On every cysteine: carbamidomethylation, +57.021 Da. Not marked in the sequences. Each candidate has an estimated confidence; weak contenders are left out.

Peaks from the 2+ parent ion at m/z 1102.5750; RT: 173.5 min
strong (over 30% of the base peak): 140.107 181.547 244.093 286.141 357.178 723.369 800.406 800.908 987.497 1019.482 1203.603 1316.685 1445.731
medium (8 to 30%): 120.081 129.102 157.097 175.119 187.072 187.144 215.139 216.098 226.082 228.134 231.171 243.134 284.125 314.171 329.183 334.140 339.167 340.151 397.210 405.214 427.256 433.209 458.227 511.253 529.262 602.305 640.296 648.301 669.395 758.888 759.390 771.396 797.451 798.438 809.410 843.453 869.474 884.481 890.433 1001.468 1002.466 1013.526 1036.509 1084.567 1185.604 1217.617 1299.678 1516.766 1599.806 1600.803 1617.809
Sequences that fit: {"VGEFSGANKEK[Propionyl]LEATINELV": "90%"}
Monoisotopic mass: 2203.1372 Da | Error: -0.8 ppm | Bonds covered: 12 of 19 | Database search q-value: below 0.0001 | Precursor neutral mass: 2203.135 Da
Peak annotations:
231.171,y2 +LV
157.097,b2 +VG
286.141,b3 +E
433.209,b4 +F
648.301,b7 +SGA
890.433,b9 +NK
1019.482,b10 +E
1203.603,b11 +K[Propionyl]
602.305,b11²⁺
1316.685,b12 +L
1445.731,b13 +E
723.369,b13²⁺
1516.766,b14 +A
758.888,b14²⁺
1617.809,b15 +T
809.410,b15²⁺
987.497,b18²⁺ +INE
1001.468,b10-H2O
1599.806,b15-H2O
800.406,b15-H2O²⁺
129.102,a2
405.214,a4
187.072,int. GE
187.144,int. TI-CO
215.139,int. TI
216.098,int. SGA
226.082,int. NE-H2O
228.134,int. IN
243.134,int. LE
244.093,int. NE
314.171,int. EK[Propionyl]
329.183,int. TIN
334.140,int. GEF
339.167,int. INE-H2O
357.178,int. INE
427.256,int. EK[Propionyl]L
458.227,int. TINE
120.081,F immonium
759.390,b14²⁺ iso1
800.908,b15-H2O²⁺ iso1
1002.466,b10-H2O iso1
1600.803,b15-H2O iso1

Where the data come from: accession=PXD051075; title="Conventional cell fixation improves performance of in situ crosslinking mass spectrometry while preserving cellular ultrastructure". The study covers Escherichia coli and Homo sapiens. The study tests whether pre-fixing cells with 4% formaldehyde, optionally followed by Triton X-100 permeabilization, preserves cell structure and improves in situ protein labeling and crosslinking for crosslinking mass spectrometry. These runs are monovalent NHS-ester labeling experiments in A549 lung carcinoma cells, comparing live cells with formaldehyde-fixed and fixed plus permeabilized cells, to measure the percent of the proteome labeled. Sample conditions: strain: A549; material: cells; treatment: no fixation; dose: 1 mM labeling reagent; time: 30 min labeling; medium: Ham's F-12K with 10% FBS. The proteins underwent trypsin digestion. Recorded with HCD fragmentation (instrument: Orbitrap Eclipse).